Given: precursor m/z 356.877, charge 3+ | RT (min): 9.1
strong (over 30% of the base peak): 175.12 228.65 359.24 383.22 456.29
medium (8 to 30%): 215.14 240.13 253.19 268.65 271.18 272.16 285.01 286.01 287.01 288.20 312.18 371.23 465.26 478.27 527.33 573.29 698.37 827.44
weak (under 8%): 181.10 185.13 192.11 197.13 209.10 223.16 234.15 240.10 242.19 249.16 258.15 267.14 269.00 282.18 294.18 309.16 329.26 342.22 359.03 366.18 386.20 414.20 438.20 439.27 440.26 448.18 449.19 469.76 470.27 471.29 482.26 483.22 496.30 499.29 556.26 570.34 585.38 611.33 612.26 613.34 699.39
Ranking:
1. IKEQNPALR [high, 99%]
Matched intensity: 52%
Backbone bonds with an ion: 8 of 8
Protein match: Protein FAM209A (LOC101684637, M3Y4S4)
Residues: 82-90
Neutral mass: 1067.609 Da
Interpreted peaks: {"y1": 175.12, "internal AL": 185.13, "y4(2+)": 228.65, "internal KE-18": 240.13, "b2": 242.19, "internal KE": 258.15, "y2-17": 271.18, "internal PAL": 282.18, "y2": 288.20, "y3": 359.24, "b3": 371.23, "internal KEQ": 386.20, "y4-17": 439.27, "y4": 456.29, "y8-17(2+)": 469.76, "a4": 471.29, "y8(2+)": 478.27, "b4-17": 482.26, "b4": 499.29, "y5": 570.34, "y7": 827.44}

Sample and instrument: The sample was taken from Mustela nigripes. The sample: material: semen (pooled by diet group); method: C18 nanoLC 60 min, Orbitrap Exploris 480, data-dependent acquisition. The enzyme used for digestion was trypsin.